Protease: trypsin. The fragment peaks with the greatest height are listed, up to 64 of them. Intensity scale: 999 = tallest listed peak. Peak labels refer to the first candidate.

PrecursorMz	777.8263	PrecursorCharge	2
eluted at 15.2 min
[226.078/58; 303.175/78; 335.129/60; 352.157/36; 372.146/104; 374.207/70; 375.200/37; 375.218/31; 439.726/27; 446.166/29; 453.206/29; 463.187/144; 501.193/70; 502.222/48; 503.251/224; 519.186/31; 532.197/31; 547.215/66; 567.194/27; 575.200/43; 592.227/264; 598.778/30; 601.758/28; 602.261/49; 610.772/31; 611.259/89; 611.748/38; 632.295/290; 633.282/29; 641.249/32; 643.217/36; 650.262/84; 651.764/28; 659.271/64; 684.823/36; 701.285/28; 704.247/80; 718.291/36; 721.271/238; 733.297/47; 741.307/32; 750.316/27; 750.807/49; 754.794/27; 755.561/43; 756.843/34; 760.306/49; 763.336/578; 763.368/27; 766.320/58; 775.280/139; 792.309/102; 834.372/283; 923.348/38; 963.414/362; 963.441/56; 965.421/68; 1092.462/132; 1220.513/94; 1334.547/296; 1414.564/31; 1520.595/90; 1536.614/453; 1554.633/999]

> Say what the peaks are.
1554.633: p
763.336: y6
963.414: y8
1334.547: y11
632.295: y5
834.372: y7
592.227: b5
721.271: b6
503.251: y4
463.187: b4
775.280: b7-NH3
1092.462: y9
372.146: int(NQE)
792.309: b7
1220.513: y10
704.247: b6-NH3
303.175: y2
374.207: y3
501.193: int(NQEE)
659.271: y11-NH3++
335.129: b3
575.200: b5-NH3
923.348: b8
446.166: b4-NH3
601.758: y10-H2O++

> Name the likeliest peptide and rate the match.
GYNQEEAMEEAQR
How sure: 99%

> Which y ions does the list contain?
y2, y3, y4, y5, y6, y7, y8, y9, y10 and y11.

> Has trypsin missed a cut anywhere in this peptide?
Count: 0.

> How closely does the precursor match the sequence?
Calc. m/z 777.8281, error -2.3 ppm.

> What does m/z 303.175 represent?
The annotation at m/z 303.175 is y2, which stands for the last 2 residues (QR), charge 1+.